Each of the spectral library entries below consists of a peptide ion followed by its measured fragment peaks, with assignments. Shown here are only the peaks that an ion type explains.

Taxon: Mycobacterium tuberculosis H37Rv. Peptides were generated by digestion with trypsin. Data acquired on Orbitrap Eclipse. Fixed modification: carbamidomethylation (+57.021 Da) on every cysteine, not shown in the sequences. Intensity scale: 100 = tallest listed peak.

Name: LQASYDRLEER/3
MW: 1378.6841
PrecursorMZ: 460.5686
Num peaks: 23
136.0748 20 Y immonium
158.0915 12 y1-NH3
159.0760 7 int. AS
175.1181 53 y1
225.1229 11 b2-NH3
242.1493 15 b2
287.1334 5 y2-NH3
304.1611 41 y2
351.6979 35 y5 2+
399.2373 5 int. RLE
490.7456 9 y7 2+
534.2590 23 y8 2+
546.2866 14 y4
560.7687 13 y9-H2O 2+
569.7781 100 y9 2+
624.8008 9 y10-H2O 2+
625.2958 45 y10-NH3 2+
633.8087 35 y10 2+
634.3148 36 y10 2+ isotope
685.3688 7 y5-NH3
800.3893 17 y6-NH3
963.4540 14 y7-NH3
1050.4844 5 y8-NH3
Conf.: 99%

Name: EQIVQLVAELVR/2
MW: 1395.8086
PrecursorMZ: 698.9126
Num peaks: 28
175.1191 11 y1
185.1654 5 int. IV-CO
213.1594 6 int. IV
228.1349 7 int. VQ
240.0982 35 b2-H2O
241.0818 4 b2-NH3
242.1510 3 int. QI
258.1090 52 b2
274.1874 4 y2
341.2202 8 int. QIV
353.1830 44 b3-H2O
371.1932 20 b3
387.2721 7 y3
452.2524 17 b4-H2O
455.2817 4 y8-H2O 2+
470.2650 6 b4
516.3168 13 y4
580.3156 4 b5-H2O
587.3527 33 y5
598.3187 3 b5
686.4216 51 y6
693.3989 8 b6-H2O
799.5063 52 y7
909.5535 5 y8-H2O
910.5383 12 y8-NH3
927.5645 100 y8
1026.6329 73 y9
1139.7162 42 y10
Conf.: 99%

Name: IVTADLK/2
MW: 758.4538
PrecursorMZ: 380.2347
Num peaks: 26
129.1023 32 y1-H2O
130.0863 17 y1-NH3
145.0973 12 int. TA-CO
147.1130 38 y1
173.0922 14 int. TA
173.1288 5 int. VT-CO
183.1129 5 int. VT-H2O
185.1651 100 a2
201.1236 17 int. VT
213.1601 12 b2
242.1867 8 y2-H2O
260.1972 73 y2
270.1074 3 int. TAD-H2O
288.1195 86 int. TAD
357.2163 3 y3-H2O
375.2245 20 y3
387.1884 13 int. VTAD
401.2031 7 int. TADL
446.2613 13 y4
472.2769 5 a5
482.2624 3 b5-H2O
500.2739 3 b5
529.3008 8 y5-H2O
547.3127 81 y5
628.3687 4 y6-H2O
646.3754 27 y6
Conf.: 99%

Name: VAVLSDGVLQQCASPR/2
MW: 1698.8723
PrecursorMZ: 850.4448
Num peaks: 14
171.1128 34 b2
175.1193 38 y1
270.1815 58 b3
272.1740 32 y2
359.2043 19 y3
590.2700 13 y5
642.3531 21 b7
718.3338 32 y6
846.3915 61 y7
959.4725 99 y8
1058.5460 14 y9
1115.5612 63 y10
1230.5846 54 y11
1317.6218 100 y12
Conf.: 99%

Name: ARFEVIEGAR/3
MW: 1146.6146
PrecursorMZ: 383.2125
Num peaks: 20
112.0874 4 R-NH3 immonium
120.0811 8 F immonium
158.0927 25 y1-NH3
175.1193 67 y1
211.1194 16 b2-NH3
228.1462 9 b2
229.1291 6 y2-NH3
246.1568 6 y2
286.1520 6 y3-NH3
303.1785 41 y3
375.2166 6 b3
414.2108 11 y4-H2O
432.2214 56 y4
476.2625 30 a4
504.2584 100 b4
545.3046 14 y5
575.3307 25 a5
603.3271 40 b5
688.4119 5 a6
716.4126 6 b6
Conf.: 99%